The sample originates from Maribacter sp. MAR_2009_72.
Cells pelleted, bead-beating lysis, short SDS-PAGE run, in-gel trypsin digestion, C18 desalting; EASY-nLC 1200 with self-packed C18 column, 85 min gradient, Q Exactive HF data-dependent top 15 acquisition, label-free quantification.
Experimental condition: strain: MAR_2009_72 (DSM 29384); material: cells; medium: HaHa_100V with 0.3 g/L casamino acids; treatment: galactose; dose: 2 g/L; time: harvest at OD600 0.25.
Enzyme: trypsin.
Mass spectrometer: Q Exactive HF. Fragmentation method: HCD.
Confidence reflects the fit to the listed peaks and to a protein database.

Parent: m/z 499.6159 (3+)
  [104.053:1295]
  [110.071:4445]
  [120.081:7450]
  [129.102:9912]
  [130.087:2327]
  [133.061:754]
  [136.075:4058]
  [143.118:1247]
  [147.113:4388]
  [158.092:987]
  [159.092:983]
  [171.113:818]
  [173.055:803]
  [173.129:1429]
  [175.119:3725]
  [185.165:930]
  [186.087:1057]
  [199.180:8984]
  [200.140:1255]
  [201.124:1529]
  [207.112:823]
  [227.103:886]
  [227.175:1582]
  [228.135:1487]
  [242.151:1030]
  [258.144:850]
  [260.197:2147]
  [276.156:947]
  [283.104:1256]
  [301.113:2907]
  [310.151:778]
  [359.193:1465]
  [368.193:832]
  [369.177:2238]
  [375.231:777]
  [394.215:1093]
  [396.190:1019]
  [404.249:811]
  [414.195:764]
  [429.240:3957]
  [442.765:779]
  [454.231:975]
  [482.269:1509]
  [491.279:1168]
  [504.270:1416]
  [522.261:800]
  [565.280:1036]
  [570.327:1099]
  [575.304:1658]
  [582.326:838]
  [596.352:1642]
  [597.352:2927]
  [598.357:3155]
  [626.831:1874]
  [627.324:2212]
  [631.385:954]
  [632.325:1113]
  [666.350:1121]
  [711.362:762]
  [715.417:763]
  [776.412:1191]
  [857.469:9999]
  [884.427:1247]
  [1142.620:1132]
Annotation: y1 = 147.113, y2 = 276.156, y3 = 404.249, y5 = 631.385, y7 = 857.469, y7^2+ = 429.240, y10 = 1142.620, b2 = 227.175, y1-H2O = 129.102, y1-NH3 = 130.087, y2-H2O = 258.144, y11-H2O^2+ = 626.831, y11-NH3^2+ = 627.324, a2 = 199.180, internal QGD = 301.113, internal IQGD = 414.195, internal IPEN = 454.231, internal PENLK = 582.326, internal PENLKE = 711.362
Peptide: IIQGDIPENLKEK (99%)
Chemical formula: C66H113N17O22
Mass error: +0.8 ppm
Cleavages seen: 7 of 12
Precursor neutral mass: 1495.826 Da